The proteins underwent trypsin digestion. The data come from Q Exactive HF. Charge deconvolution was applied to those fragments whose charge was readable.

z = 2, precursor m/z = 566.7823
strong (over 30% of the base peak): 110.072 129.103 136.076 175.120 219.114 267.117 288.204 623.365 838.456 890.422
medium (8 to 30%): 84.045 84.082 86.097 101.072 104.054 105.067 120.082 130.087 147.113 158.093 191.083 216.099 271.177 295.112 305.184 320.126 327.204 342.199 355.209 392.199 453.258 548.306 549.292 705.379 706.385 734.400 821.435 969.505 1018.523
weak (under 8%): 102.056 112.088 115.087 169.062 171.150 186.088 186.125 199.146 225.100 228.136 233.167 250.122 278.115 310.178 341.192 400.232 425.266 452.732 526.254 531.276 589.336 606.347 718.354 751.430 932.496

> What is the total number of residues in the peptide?
A total of 9 residues.

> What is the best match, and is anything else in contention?
YMSQPTHIR
Match confidence: 99%

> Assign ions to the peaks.
623.365 y5, 838.456 y7, 267.117 a2, 175.120 y1, 136.076 Y immonium, 288.204 y2, 110.072 H immonium, 86.097 L/I immonium, 101.072 Q immonium, 295.112 b2, 158.093 y1-NH3, 216.099 internal SQ, 84.045 Q-NH3 immonium, 271.177 y2-NH3, 969.505 y8, 821.435 y7-NH3, 104.054 M immonium, 734.400 y6-NH3, 112.088 R-NH3 immonium, 751.430 y6, 425.266 y3

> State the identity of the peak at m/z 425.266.
The peak at m/z 425.266 comes from y3, that is, the last 3 residues (HIR), charge 1+.

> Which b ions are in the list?
b2.